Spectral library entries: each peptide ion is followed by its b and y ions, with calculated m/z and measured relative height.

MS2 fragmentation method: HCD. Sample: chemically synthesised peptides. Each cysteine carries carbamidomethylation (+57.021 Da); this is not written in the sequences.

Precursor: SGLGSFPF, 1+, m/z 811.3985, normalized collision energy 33
549.27  0.08 (b6)
410.21  0.20 (y3)
402.20  0.08 (b5)
315.17  0.08 (b4)
263.14  1.00 (y2)
258.14  0.07 (b3)
145.06  0.02 (b2)

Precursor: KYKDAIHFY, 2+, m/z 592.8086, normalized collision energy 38
1056.51  0.14 (y8)
893.45  0.35 (y7)
856.47  0.27 (b7)
765.36  0.16 (y6)
719.41  0.24 (b6)
650.33  0.11 (y5)
606.32  0.14 (b5)
579.29  0.05 (y4)
535.29  0.05 (b4)
502.27  0.08 (b8^2)
466.21  1.00 (y3)
447.23  0.03 (y7^2)
428.74  0.38 (b7^2)
329.15  0.57 (y2)
292.17  0.35 (b2)
182.08  0.38 (y1)

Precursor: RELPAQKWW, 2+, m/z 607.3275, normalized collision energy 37
1009.56  0.04 (b8)
823.48  1.00 (b7)
695.38  0.94 (b6)
567.32  0.60 (b5)
519.27  0.05 (y3)
505.28  0.33 (b8^2)
496.29  0.07 (b4)
399.24  0.34 (b3)
391.18  0.11 (y2)
286.15  0.08 (b2)
284.17  0.02 (b5^2)
248.65  0.06 (b4^2)
205.10  0.10 (y1)